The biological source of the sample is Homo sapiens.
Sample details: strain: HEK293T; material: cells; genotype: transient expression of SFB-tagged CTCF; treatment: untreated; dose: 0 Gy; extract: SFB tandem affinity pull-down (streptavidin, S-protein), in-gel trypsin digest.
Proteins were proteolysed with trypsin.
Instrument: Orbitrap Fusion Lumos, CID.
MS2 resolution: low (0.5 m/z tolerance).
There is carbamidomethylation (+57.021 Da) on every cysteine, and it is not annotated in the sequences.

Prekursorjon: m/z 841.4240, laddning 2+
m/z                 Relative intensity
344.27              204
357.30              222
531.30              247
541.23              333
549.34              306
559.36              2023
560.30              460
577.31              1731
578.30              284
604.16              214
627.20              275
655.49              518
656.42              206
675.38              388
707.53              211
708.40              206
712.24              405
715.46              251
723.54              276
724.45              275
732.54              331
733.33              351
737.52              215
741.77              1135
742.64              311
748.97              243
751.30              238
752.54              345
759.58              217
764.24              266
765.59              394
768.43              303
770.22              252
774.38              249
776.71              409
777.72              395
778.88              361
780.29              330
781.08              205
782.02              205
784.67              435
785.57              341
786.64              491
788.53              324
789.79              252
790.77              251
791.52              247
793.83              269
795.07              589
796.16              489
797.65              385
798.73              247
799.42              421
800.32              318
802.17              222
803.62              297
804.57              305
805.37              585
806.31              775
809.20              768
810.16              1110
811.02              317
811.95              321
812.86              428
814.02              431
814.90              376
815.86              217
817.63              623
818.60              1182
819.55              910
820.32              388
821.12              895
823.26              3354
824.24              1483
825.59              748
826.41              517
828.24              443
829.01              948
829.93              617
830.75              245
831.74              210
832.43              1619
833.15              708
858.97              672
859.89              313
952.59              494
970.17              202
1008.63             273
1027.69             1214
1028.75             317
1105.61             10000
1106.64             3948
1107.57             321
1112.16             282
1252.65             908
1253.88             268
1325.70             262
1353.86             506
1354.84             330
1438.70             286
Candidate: no peptide assigned
Measured neutral mass: 1680.833 Da